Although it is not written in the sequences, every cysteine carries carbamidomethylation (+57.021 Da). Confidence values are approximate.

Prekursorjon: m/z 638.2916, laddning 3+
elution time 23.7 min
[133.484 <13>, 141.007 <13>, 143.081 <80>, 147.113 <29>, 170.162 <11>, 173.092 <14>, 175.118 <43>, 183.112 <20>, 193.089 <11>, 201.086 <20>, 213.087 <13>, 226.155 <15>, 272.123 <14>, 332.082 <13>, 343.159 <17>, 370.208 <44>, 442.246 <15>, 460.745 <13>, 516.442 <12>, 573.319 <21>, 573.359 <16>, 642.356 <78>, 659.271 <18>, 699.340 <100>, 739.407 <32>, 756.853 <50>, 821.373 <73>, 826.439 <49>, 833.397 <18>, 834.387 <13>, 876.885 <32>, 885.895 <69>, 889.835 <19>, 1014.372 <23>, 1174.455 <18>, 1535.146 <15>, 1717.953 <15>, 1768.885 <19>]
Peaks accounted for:
175.12 y1 +R
642.36 y5
739.41 y6 +P
370.21 y6^2
826.44 y7 +S
699.34 y13^2
756.85 y14^2 +D
821.37 y15^2 +E
885.90 y16^2 +E
143.08 b2 +AA
272.12 b3 +E
1174.46 b12
876.89 y16-H2O^2
173.09 int. AE-CO
201.09 int. AE
Best match: AAEEDGGARDDSPPIQER (highly likely)
PTMs: none | Elemental formula: C76H121N25O33 | Precursor mass error: -1.5 ppm | Share of listed intensity explained: 66% | Backbone bonds with an ion: 8 of 17 | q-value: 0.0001 | Protein: NODAL modulator 1 (NOMO2, A0A671U6Y2) | Protein's organism: Sparus aurata | Residues the ladder does not order: G6-D11, P14-E17

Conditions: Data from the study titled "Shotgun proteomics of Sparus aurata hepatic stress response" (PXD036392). Sample species: Sparus aurata. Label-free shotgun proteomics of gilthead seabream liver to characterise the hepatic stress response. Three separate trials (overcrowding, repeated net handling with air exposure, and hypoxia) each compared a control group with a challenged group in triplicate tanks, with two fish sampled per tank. Conditions of this sample: material: liver; trial: overcrowding; time: 54 days. Peptides were generated by digestion with trypsin. Spectra from Q Exactive.